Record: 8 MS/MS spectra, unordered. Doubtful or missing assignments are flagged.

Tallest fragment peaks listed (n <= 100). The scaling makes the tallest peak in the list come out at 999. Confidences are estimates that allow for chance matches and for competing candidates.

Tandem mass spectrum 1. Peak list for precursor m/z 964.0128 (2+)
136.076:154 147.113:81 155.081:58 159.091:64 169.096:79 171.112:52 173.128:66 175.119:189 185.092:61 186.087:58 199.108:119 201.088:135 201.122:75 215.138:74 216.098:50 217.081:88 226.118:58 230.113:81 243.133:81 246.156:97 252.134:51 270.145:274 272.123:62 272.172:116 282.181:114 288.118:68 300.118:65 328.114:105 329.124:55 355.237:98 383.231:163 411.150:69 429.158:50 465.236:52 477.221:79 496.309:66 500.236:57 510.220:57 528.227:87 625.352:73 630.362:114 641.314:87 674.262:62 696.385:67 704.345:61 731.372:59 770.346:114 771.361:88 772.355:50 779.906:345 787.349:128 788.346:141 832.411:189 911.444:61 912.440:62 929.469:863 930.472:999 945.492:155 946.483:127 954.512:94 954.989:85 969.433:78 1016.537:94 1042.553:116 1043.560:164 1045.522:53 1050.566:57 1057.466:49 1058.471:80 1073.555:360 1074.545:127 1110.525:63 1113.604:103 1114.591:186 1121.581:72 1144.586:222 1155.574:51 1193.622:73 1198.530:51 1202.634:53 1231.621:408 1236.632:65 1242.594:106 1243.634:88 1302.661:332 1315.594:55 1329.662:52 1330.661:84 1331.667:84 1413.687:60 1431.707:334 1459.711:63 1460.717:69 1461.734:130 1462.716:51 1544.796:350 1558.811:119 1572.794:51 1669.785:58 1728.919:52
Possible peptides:
1. TPAILEASAGAIQNLC(+71.04)AGR (0.70)
Peaks accounted for: 171.112 -> a2+ | 175.119 -> y1+ | 199.108 -> b2+ | 216.098 -> int SAG | 230.113 -> int ASA | 252.134 -> b3-H2O+ | 270.145 -> b3+ | 282.181 -> int PAI | 288.118 -> int EAS | 355.237 -> a4+ | 383.231 -> b4+ | 477.221 -> y4+ | 496.309 -> b5+ | 625.352 -> b6+ | 696.385 -> b7+ | 704.345 -> y6+ | 832.411 -> y7+ | 945.492 -> y8+ | 954.989 -> precursor-H2O++ | 1016.537 -> y9+ | 1073.555 -> y10+ | 1144.586 -> y11+ | 1231.621 -> y12+ | 1302.661 -> y13+ | 1413.687 -> y14-H2O+ | 1431.707 -> y14+ | 1544.796 -> y15+ | 1728.919 -> y17+

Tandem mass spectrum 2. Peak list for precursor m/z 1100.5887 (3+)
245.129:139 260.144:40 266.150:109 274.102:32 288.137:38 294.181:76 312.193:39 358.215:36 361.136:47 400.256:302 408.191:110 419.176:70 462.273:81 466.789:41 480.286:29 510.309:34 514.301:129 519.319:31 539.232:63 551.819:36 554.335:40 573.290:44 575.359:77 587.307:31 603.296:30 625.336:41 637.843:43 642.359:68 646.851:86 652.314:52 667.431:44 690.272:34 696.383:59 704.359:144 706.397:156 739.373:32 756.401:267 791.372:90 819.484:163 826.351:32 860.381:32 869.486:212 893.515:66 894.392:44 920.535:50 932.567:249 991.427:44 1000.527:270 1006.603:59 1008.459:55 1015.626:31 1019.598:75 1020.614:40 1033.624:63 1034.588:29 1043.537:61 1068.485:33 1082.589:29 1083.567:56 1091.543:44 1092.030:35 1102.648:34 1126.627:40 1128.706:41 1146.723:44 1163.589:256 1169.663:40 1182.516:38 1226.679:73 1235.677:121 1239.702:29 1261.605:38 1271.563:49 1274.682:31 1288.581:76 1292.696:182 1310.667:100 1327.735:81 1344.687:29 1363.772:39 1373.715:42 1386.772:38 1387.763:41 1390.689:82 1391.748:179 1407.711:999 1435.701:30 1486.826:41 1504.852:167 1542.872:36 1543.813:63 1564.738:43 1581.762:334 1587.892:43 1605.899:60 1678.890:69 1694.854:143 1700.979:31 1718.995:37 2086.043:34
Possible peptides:
1. TLPPAPVLMLLSTDGVLC(+71.04)PFYMINQNPGVK (0.90)
Peaks accounted for: 245.129 -> int PF | 260.144 -> int LC(+71.04)-CO | 266.150 -> int PPA | 274.102 -> int TDG | 288.137 -> int LC(+71.04) | 294.181 -> b3-H2O+ | 312.193 -> b3+ | 358.215 -> int LML | 361.136 -> int STDG | 400.256 -> y4+ | 408.191 -> int PFY | 419.176 -> int C(+71.04)PF | 462.273 -> b5-H2O+ | 480.286 -> b5+ | 514.301 -> y5+ | 539.232 -> int PFYM | 554.335 -> int PVLML | 575.359 -> int PPAPVL | 625.336 -> y6-NH3+ | 642.359 -> y6+ | 652.314 -> int PFYMI | 704.359 -> y12++ | 739.373 -> y7-NH3+ | 756.401 -> y7+ | 869.486 -> y8+ | 920.535 -> b9+ | 1000.527 -> y9+ | 1033.624 -> b10+ | 1163.589 -> y10+ | 1310.667 -> y11+ | 1390.689 -> y12-NH3+ | 1407.711 -> y12+ | 1564.738 -> y13-NH3+ | 1581.762 -> y13+ | 1587.892 -> b16-H2O+ | 1605.899 -> b16+ | 1694.854 -> y14+ | 1700.979 -> b17-H2O+ | 1718.995 -> b17+

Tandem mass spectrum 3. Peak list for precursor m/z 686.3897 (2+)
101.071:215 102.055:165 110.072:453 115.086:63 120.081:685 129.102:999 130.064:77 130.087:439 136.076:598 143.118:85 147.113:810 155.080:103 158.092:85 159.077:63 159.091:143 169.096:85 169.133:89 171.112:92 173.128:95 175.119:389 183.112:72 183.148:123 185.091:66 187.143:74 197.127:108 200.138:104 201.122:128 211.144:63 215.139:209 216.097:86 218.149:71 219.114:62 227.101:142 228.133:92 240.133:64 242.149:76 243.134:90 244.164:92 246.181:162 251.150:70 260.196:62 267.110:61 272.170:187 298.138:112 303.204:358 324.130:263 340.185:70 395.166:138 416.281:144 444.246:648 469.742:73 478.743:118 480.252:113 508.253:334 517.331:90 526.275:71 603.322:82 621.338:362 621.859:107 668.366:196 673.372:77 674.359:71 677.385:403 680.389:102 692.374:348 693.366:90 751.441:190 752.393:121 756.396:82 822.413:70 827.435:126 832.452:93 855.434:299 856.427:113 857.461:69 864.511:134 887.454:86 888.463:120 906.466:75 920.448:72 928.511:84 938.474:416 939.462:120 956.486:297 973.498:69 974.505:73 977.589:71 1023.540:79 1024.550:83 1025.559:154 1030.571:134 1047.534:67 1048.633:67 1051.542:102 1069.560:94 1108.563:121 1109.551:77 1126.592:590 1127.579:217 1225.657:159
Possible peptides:
1. EH(+57.02)ALLAYTLGVK (0.65)
2. E(+57.02)HALLAYTLGVK (0.05)
Same sequence; the site is what is uncertain.
Peaks accounted for (first sequence): 102.055 -> a1+ | 110.072 -> immonium H | 129.102 -> y1-H2O+ | 130.087 -> y1-NH3+ | 136.076 -> immonium Y | 143.118 -> int LG-CO | 147.113 -> y1+ | 171.112 -> int LG | 187.143 -> int TL-CO | 197.127 -> int TL-H2O | 215.139 -> int TL | 246.181 -> y2+ | 303.204 -> y3+ | 324.130 -> b2+ | 395.166 -> b3+ | 416.281 -> y4+ | 469.742 -> b8-H2O++ | 478.743 -> b8++ | 480.252 -> a4+ | 508.253 -> b4+ | 517.331 -> y5+ | 526.275 -> b9-H2O++ | 603.322 -> b5-H2O+ | 621.338 -> b5+ | 621.859 -> y11++ | 674.359 -> b6-H2O+ | 677.385 -> precursor-H2O++ | 680.389 -> y6+ | 692.374 -> b6+ | 751.441 -> y7+ | 827.435 -> a7+ | 855.434 -> b7+ | 864.511 -> y8+ | 938.474 -> b8-H2O+ | 956.486 -> b8+ | 977.589 -> y9+ | 1048.633 -> y10+ | 1051.542 -> b9-H2O+ | 1069.560 -> b9+ | 1108.563 -> b10-H2O+ | 1126.592 -> b10+ | 1225.657 -> b11+

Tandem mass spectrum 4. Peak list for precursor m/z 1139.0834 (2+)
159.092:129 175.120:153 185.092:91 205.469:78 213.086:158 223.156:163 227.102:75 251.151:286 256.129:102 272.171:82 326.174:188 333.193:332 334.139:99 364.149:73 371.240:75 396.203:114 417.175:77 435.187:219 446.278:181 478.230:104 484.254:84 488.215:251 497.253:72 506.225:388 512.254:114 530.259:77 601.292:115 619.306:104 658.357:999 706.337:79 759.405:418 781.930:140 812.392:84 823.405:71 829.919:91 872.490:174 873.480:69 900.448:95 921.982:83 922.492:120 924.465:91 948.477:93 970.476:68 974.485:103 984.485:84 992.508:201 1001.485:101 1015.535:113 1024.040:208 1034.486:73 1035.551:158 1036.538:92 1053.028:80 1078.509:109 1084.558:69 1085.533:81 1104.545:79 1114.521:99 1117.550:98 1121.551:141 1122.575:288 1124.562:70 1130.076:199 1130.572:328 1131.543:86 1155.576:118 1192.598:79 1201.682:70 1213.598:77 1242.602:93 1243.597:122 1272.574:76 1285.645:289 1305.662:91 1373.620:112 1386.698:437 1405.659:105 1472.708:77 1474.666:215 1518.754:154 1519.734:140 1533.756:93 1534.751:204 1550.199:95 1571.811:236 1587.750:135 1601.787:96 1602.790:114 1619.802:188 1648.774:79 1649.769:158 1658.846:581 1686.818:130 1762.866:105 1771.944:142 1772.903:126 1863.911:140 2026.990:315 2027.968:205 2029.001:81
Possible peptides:
1. ATFDAISK(+57.02)TYSYLTPDLWK (0.90)
Peaks accounted for: 159.092 -> immonium W | 185.092 -> int PD-CO | 213.086 -> int PD | 326.174 -> int PDL | 333.193 -> y2+ | 334.139 -> int FDA | 364.149 -> int TFD | 417.175 -> b4-H2O+ | 435.187 -> b4+ | 446.278 -> y3+ | 478.230 -> a5+ | 488.215 -> b5-H2O+ | 506.225 -> b5+ | 512.254 -> int PDLW | 601.292 -> b6-H2O+ | 619.306 -> b6+ | 658.357 -> y5+ | 706.337 -> b7+ | 759.405 -> y6+ | 829.919 -> y13++ | 872.490 -> y7+ | 921.982 -> y15++ | 922.492 -> y15++ isotope | 974.485 -> b9-H2O+ | 992.508 -> b9+ | 1035.551 -> y8+ | 1053.028 -> y17++ | 1122.575 -> y9+ | 1130.076 -> precursor-H2O++ | 1130.572 -> precursor-NH3++ | 1155.576 -> b10+ | 1242.602 -> b11+ | 1243.597 -> b11+ isotope | 1285.645 -> y10+ | 1386.698 -> y11+ | 1405.659 -> b12+ | 1518.754 -> b13+ | 1571.811 -> y12+ | 1601.787 -> b14-H2O+ | 1602.790 -> b14-NH3+ | 1619.802 -> b14+ | 1658.846 -> y13+ | 1771.944 -> y14+

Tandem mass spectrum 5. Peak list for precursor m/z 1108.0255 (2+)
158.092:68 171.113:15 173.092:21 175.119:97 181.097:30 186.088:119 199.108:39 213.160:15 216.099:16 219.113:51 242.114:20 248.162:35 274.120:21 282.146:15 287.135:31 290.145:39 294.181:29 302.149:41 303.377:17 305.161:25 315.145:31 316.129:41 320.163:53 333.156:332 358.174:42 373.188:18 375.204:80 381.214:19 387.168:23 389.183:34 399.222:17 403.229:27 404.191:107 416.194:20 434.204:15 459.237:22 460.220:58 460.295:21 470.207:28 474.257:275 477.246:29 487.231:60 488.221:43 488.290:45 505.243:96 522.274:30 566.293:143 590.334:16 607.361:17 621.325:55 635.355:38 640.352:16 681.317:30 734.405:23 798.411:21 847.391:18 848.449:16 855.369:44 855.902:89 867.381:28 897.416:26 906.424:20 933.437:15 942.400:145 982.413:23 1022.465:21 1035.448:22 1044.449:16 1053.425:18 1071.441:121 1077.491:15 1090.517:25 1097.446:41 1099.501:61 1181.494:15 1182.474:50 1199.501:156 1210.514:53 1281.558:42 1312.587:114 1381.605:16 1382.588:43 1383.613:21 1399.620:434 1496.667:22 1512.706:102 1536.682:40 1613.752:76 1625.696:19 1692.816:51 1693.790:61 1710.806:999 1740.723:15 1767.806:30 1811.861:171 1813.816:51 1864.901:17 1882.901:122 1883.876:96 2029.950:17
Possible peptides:
1. NAFATPTISLQESC(+71.04)DYLDR (0.90)
Peaks accounted for: 158.092 -> a2+ | 171.113 -> int TP-CO | 173.092 -> int AT | 175.119 -> y1+ | 181.097 -> int TP-H2O | 186.088 -> b2+ | 199.108 -> int TP | 219.113 -> int AF | 290.145 -> y2+ | 302.149 -> int FAT-H2O | 305.161 -> a3+ | 315.145 -> b3-H2O+ | 316.129 -> b3-NH3+ | 320.163 -> int FAT | 333.156 -> b3+ | 387.168 -> b4-NH3+ | 399.222 -> int PTIS | 403.229 -> y3+ | 404.191 -> b4+ | 477.246 -> a5+ | 487.231 -> b5-H2O+ | 488.221 -> b5-NH3+ | 505.243 -> b5+ | 566.293 -> y4+ | 681.317 -> y5+ | 798.411 -> b8-H2O+ | 847.391 -> y14-NH3++ | 855.369 -> y6+ | 855.902 -> y14++ | 897.416 -> y15-H2O++ | 906.424 -> y15++ | 933.437 -> y16-NH3++ | 942.400 -> y7+ | 1053.425 -> y8-H2O+ | 1071.441 -> y8+ | 1099.501 -> precursor-NH3++ | 1181.494 -> y9-H2O+ | 1182.474 -> y9-NH3+ | 1199.501 -> y9+ | 1312.587 -> y10+ | 1381.605 -> y11-H2O+ | 1382.588 -> y11-NH3+ | 1399.620 -> y11+ | 1512.706 -> y12+ | 1613.752 -> y13+ | 1693.790 -> y14-NH3+ | 1710.806 -> y14+ | 1811.861 -> y15+ | 1864.901 -> y16-H2O+ | 1882.901 -> y16+ | 2029.950 -> y17+

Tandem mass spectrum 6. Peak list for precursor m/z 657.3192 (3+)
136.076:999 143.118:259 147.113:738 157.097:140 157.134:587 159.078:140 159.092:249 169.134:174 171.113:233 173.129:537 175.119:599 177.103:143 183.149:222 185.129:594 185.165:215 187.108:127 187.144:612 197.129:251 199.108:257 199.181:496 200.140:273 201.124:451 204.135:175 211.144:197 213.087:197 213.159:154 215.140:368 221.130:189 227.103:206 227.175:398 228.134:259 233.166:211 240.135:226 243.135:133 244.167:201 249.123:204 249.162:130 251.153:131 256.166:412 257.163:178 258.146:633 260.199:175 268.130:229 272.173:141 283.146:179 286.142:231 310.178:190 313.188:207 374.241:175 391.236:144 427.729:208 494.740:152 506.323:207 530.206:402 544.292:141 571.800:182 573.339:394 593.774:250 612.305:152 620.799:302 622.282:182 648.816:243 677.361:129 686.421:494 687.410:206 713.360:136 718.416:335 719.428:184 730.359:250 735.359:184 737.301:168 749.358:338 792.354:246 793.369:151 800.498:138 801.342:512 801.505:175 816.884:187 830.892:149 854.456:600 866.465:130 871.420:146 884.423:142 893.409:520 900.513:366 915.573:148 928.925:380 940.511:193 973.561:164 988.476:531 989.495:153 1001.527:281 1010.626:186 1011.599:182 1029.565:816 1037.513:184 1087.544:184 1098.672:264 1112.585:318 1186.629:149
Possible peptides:
1. LAALPENPPAIDWAYYK with a calcium ion in place of two protons (+37.947 Da) (unlocalised) (0.90)
Peaks accounted for: 136.076 -> immonium Y | 147.113 -> y1+ | 157.134 -> a2+ | 159.092 -> immonium W | 185.129 -> b2+ | 256.166 -> b3+ | 310.178 -> y2+ | 612.305 -> y10++ | 730.359 -> y5+ | 792.354 -> y13-H2O++ | 801.342 -> y13++ | 884.423 -> y15-H2O++ | 893.409 -> y15++ | 928.925 -> y16++

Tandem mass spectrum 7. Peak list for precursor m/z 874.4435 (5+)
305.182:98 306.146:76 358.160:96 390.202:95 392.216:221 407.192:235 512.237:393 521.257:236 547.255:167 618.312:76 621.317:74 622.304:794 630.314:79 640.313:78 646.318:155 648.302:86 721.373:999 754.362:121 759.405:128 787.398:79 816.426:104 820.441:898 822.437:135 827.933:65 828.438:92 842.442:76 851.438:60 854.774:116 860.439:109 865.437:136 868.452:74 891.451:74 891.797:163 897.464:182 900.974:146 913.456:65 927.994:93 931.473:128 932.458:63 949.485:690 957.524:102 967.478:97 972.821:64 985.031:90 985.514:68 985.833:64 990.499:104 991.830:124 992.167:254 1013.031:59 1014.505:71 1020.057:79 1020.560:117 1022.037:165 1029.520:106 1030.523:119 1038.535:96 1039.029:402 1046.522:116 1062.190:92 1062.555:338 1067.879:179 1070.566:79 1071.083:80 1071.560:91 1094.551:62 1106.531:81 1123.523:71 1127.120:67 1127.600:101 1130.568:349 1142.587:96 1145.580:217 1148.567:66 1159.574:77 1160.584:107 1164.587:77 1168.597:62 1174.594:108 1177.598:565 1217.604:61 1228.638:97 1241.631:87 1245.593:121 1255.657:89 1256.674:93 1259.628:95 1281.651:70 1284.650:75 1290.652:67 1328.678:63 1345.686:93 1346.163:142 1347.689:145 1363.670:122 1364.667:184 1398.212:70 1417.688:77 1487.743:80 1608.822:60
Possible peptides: none found

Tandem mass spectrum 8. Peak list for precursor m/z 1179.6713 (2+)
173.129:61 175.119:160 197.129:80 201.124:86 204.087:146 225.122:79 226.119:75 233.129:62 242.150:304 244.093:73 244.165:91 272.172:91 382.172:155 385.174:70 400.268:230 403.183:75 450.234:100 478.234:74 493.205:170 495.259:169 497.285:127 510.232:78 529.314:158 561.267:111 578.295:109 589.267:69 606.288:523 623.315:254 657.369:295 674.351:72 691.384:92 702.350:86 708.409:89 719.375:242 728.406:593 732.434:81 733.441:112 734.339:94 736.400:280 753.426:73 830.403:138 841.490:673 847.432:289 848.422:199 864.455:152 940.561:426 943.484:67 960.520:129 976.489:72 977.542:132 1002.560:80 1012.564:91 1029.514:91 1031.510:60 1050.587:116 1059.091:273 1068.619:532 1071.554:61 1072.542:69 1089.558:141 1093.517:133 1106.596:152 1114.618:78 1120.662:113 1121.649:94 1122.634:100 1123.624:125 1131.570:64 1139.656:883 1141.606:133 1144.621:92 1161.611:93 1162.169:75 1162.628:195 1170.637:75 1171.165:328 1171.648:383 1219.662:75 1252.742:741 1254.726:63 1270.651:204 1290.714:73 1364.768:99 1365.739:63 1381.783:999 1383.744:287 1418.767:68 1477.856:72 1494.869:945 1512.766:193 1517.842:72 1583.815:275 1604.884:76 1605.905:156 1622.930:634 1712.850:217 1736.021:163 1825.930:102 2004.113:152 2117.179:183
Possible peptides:
1. LQLN(-17.03)GNLQLELAQVLAQERPK (0.35)
2. LQLNGN(-17.03)LQLELAQVLAQERPK (0.35)
Same sequence; the site is what is uncertain.
Peaks accounted for (first sequence): 225.122 -> b2-NH3+ | 242.150 -> b2+ | 244.165 -> y2+ | 382.172 -> int LN(-17.03)GN | 400.268 -> y3+ | 529.314 -> y4+ | 606.288 -> b6-NH3+ | 623.315 -> b6+ | 657.369 -> y5+ | 708.409 -> a7+ | 719.375 -> b7-NH3+ | 728.406 -> y6+ | 736.400 -> b7+ | 841.490 -> y7+ | 847.432 -> b8-NH3+ | 864.455 -> b8+ | 940.561 -> y8+ | 960.520 -> b9-NH3+ | 977.542 -> b9+ | 1002.560 -> y18++ | 1059.091 -> y19++ | 1068.619 -> y9+ | 1089.558 -> b10-NH3+ | 1106.596 -> b10+ | 1114.618 -> y20-NH3++ | 1121.649 -> y10-H2O+ | 1122.634 -> y10-NH3+ | 1139.656 -> y10+ | 1219.662 -> b11+ | 1252.742 -> y11+ | 1290.714 -> b12+ | 1364.768 -> y12-NH3+ | 1381.783 -> y12+ | 1418.767 -> b13+ | 1477.856 -> y13-NH3+ | 1494.869 -> y13+ | 1517.842 -> b14+ | 1605.905 -> y14-NH3+ | 1622.930 -> y14+ | 1736.021 -> y15+ | 2004.113 -> y18+ | 2117.179 -> y19+

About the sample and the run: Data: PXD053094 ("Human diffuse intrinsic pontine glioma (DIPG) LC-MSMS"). Species: Homo sapiens. Whole-cell lysates of DIPG cells immunoprecipitated with anti-Flag affinity gel, eluates run on SDS-PAGE, Coomassie-stained bands excised, in-gel digested and analysed by LC-MS/MS on a Q Exactive HF; database search against human UniProt at 1% FDR. The sample: material: anti-Flag immunoprecipitate from whole-cell lysate; extract: Flag affinity pull-down, SDS-PAGE gel bands. Digest: trypsin. Data were collected with HCD fragmentation on Q Exactive HF.